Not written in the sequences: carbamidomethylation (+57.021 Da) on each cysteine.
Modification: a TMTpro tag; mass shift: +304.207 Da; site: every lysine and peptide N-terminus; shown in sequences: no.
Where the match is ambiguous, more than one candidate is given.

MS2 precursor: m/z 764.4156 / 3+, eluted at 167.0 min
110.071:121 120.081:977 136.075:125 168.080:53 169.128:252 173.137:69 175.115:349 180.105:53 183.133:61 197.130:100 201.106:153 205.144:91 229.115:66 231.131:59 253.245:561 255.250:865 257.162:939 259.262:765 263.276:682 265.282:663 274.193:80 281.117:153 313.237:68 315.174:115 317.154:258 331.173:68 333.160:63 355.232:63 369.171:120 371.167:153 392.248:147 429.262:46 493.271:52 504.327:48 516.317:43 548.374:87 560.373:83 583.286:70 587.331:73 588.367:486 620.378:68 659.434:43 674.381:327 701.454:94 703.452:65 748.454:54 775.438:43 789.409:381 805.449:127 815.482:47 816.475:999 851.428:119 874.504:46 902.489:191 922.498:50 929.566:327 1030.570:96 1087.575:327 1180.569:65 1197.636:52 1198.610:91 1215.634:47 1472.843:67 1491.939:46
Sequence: SPVLDLFQGQLDSAELVR (prob. 90%)
PTMs: only the fixed ones
Molecular formula: C96[13C]7H168N24[15N]2O32
Theoretical neutral mass: 2290.2494 Da
Precursor error: -10.6 ppm
Matched intensity: 44%
Taxon: Cricetulus griseus
Interpreted peaks: 120.081 (immonium F), 197.130 (internal-PV), 257.162 (y2-NH3), 392.248 (b1), 516.317 (y4), 560.373 (a3), 588.367 (b3), 674.381 (y6), 701.454 (b4), 789.409 (y7), 816.475 (b5), 902.489 (y8), 929.566 (b6), 1030.570 (y9), 1087.575 (y10), 1197.636 (y11-H2O), 1198.610 (y11-NH3), 1215.634 (y11)

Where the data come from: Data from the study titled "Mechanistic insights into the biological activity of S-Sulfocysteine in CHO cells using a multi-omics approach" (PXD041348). Derived from Cricetulus griseus. The study examines how S-sulfocysteine, a cysteine derivative used in feeds, is taken up and metabolized by antibody-producing CHO-K1 GS cells during a fed-batch process. Cells fed cysteine or S-sulfocysteine were sampled over culture days for metabolomics and TMT-based proteomics. These runs are high-pH fractions of one TMT-multiplexed day-10 proteome sample. Proteolysis was carried out with trypsin. The experiment used timsTOF Pro as its mass spectrometer.